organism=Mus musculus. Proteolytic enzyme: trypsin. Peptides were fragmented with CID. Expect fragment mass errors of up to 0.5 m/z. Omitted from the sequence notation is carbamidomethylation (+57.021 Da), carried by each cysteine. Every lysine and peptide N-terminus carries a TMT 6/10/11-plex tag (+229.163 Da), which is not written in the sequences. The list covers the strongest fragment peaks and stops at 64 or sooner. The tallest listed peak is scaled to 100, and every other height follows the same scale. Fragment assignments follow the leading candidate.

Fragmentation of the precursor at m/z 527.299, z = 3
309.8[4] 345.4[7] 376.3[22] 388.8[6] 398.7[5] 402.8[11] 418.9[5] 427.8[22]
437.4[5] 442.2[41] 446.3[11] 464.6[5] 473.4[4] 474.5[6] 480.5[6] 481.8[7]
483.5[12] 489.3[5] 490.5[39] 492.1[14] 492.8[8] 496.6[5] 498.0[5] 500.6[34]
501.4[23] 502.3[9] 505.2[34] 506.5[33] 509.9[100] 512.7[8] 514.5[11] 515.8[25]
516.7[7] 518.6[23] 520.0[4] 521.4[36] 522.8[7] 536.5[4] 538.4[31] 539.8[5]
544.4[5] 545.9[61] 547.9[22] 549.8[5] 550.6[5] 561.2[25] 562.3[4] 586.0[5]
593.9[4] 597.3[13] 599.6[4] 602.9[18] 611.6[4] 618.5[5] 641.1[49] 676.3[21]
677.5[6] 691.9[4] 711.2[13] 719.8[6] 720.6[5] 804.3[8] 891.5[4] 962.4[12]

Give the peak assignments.
y1 +K 376.3, y2 +N 490.5, y5(2+) +SQA 388.8, b5(2+) 402.8, b6 +S 891.5, b6(2+) 446.3, b8(2+) +QA 545.9, b9(2+) +N 602.9, y7(2+) or b7(2+) 509.9, y3 or b3 561.2, precursor-H2O(3+) 521.4

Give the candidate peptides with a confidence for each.
1. AFLNESQANK (fairly high, 95%)

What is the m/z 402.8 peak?
You are looking at b5(2+) at m/z 402.8, which corresponds to the first 5 residues (AFLNE), charge 2+.